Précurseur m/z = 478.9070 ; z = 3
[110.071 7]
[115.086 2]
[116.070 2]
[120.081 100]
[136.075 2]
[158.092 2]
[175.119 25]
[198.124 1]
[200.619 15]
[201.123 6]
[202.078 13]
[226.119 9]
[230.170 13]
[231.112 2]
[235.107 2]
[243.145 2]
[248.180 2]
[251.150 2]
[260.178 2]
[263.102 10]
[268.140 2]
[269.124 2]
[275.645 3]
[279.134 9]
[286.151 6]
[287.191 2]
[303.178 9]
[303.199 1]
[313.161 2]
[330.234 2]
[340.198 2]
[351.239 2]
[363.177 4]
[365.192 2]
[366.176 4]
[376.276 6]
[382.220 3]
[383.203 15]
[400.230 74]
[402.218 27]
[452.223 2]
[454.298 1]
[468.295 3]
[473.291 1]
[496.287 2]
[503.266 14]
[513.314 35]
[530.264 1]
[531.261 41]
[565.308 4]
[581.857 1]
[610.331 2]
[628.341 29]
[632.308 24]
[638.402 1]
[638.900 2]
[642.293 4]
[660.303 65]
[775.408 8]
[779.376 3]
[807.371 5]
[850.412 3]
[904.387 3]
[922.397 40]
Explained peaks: [(175.119, "y1 +R"), (303.178, "y2 +Q"), (400.230, "y3 +P"), (200.619, "y3^2"), (513.314, "y4 +L"), (628.341, "y5 +D"), (775.408, "y6 +F"), (287.191, "b1 +(tmt)-G"), (402.218, "b2 +D"), (531.261, "b3 +E"), (660.303, "b4 +E"), (807.371, "b5 +F"), (922.397, "b6 +D"), (158.092, "y1-NH3"), (286.151, "y2-NH3"), (382.220, "y3-H2O"), (383.203, "y3-NH3"), (496.287, "y4-NH3"), (610.331, "y5-H2O"), (642.293, "b4-H2O"), (904.387, "b6-H2O"), (503.266, "a3"), (632.308, "a4"), (779.376, "a5"), (198.124, "int. PQ-CO"), (226.119, "int. PQ"), (235.107, "int. FD-CO"), (263.102, "int. FD"), (120.081, "immonium F"), (230.170, "tag ion")]
ID: (tmt)-GDEEFDLPQR - almost certain, 99%
Formula: C59[13C]4H96N15[15N]O22
Share of listed intensity explained: 85%
Backbone bonds with an ion: 9 of 9
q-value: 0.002
Stretches of unproven order: none

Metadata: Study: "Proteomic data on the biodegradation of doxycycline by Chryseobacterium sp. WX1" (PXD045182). The specimen is from Chryseobacterium sp. P567. Recorded for this sample: strain: WX1; material: cells; time: 24 h; medium: doxycycline degradation medium. The proteins had been digested by trypsin. The instrument in this experiment was Orbitrap Exploris 480; ions were fragmented by HCD.